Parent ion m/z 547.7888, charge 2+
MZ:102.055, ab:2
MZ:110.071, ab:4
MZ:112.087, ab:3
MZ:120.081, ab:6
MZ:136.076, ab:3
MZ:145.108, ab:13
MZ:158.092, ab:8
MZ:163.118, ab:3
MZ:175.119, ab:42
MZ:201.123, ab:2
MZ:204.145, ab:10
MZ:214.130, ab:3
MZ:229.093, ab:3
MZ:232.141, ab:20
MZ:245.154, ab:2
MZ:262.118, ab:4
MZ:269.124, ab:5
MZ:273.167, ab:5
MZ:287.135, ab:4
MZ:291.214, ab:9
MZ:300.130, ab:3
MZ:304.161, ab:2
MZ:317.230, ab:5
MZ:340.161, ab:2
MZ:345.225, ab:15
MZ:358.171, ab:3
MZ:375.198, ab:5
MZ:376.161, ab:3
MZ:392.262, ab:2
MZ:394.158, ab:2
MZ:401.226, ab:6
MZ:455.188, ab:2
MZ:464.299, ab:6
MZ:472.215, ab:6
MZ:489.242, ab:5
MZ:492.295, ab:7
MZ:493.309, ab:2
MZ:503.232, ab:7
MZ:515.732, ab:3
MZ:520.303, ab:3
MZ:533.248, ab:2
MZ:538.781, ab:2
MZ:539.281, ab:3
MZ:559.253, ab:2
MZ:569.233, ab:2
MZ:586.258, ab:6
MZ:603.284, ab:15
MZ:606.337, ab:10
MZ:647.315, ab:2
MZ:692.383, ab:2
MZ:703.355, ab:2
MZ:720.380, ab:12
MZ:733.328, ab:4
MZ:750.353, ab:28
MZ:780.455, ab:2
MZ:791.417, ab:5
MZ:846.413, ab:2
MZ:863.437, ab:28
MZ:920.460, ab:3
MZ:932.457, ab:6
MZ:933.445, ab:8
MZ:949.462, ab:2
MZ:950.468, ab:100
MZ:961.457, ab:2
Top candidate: [iTRAQ4plex]-SLFNNAER (confidence 99%)
Chemical formula: C44[13C]3H75N14[15N]O15; Mass error: -0.7 ppm; Matched intensity: 61%; Backbone bonds with an ion: 7 of 7; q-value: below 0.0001; From protein: Exportin-7 (Xpo7, Q9EPK7); Organism: Mus musculus; Precursor neutral mass: 1093.563 Da; Stretches of unproven order: none
Peak annotations:
y1 175.12
y7 863.44
y6 750.35
b1 232.14
y5 603.28
b2 345.23
cleaved tag 145.11
b5 720.38
b4 606.34
a1 204.15
y1-NH3 158.09
b3 492.30
y4-NH3 472.22
y5-NH3 586.26
a3 464.30
immonium F 120.08
y4 489.24
y3 375.20
b6 791.42
a2 317.23
internal FN 262.12
y2-NH3 287.14
y6-NH3 733.33
precursor-NH3²⁺ 539.28
internal NNA 300.13
y3-NH3 358.17
b7 920.46
internal NN 229.09
internal FNN 376.16
immonium R-NH3 112.09
y2 304.16
y7-NH3 846.41
a5 692.38
immonium E 102.06
b5-NH3 703.36
precursor-H2O²⁺ 538.78

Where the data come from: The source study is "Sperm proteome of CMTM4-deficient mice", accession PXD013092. This one is from Mus musculus. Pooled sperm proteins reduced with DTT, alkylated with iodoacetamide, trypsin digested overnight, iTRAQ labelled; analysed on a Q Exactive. Sample conditions: material: sperm; itraq mix: Cmtm4 knockout and wild type. The sample was digested using trypsin. Instrument = Q Exactive.